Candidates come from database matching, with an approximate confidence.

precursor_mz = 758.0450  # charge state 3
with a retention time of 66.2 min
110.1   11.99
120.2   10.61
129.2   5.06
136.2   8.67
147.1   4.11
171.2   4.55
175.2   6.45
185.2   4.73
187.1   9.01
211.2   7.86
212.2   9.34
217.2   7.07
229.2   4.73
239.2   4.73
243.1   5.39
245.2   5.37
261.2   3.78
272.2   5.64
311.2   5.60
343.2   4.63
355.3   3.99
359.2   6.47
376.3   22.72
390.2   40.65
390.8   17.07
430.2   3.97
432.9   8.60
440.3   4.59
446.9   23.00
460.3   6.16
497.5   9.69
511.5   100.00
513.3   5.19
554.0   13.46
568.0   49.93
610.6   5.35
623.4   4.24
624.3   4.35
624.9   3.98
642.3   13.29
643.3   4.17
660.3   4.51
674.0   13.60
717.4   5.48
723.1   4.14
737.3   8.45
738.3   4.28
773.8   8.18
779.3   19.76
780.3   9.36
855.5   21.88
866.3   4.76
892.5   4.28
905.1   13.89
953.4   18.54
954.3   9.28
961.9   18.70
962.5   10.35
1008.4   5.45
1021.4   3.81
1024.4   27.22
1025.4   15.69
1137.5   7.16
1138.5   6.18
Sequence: VRQEEHIELIASEN(+0.98)YTSPR
Confidence: tentative
Alternative assignments: VRQEEHIELIASENYTSPR picked at isotope +1, doubtful
Ion assignments for the first candidate:
| m/z | ion |
|---|---|
| 110.1 | imm(H) |
| 136.2 | imm(Y) |
| 175.2 | y1 |
| 272.2 | y2 |
| 359.2 | y3 |
| 390.2 | b6++ |
| 446.9 | b7++ |
| 460.3 | y4 |
| 511.5 | b8++ |
| 568.0 | b9++ |
| 623.4 | y5 |
| 642.3 | b5 |
| 643.3 | b5 isotope |
| 779.3 | b6 |
| 780.3 | b6 isotope |
| 892.5 | b7 |
| 1021.4 | b8 |

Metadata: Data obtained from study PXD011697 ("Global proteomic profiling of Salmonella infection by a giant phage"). Species of origin: Salmonella phage SPN3US. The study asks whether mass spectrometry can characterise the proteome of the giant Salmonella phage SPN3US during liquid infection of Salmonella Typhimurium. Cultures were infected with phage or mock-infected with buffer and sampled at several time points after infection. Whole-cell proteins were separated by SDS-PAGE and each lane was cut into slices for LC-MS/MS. Recorded for this sample: material: cells; medium: M9CA medium with glucose. Digestion: trypsin. Instrument | Orbitrap Fusion Lumos. MS2 resolution: low (0.5 m/z tolerance).